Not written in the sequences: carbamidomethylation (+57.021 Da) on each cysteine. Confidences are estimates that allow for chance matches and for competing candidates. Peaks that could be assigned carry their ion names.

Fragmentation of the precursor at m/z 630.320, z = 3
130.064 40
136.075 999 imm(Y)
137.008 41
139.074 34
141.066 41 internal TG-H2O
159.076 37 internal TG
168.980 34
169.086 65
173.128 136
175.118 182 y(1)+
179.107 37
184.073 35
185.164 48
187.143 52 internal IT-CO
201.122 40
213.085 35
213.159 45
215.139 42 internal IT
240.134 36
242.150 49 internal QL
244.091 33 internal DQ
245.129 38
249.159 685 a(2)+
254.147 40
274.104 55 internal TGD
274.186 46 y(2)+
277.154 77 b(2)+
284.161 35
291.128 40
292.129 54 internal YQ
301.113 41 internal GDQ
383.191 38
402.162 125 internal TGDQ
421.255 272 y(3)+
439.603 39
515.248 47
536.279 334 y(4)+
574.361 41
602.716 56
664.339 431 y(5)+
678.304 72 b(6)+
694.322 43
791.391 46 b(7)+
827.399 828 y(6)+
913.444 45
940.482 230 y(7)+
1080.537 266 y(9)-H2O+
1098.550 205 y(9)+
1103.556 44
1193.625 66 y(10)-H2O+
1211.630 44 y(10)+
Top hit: YITGDQLGTLYQDFVR 99%
Modified residues: none
Matched intensity: 82%
Cleavages seen: 10 of 15
Protein match: phosphopyruvate hydratase (ENO2, F6X1V9)
Protein positions: 270-285
Observed mass: 1887.938 Da
Residues whose order the peaks leave open: Y1-I2, T3-Q6, G8-T9

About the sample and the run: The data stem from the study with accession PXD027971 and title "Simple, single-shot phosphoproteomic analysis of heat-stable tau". Species listed for the study: Macaca mulatta and Rattus norvegicus. Experimental condition: material: dorsolateral prefrontal cortex; time: 15.5 years of age; age group: young; extract: heat-stable fraction, total lysate (unenriched). For digestion, trypsin was used. The mass spectrometer was Q Exactive.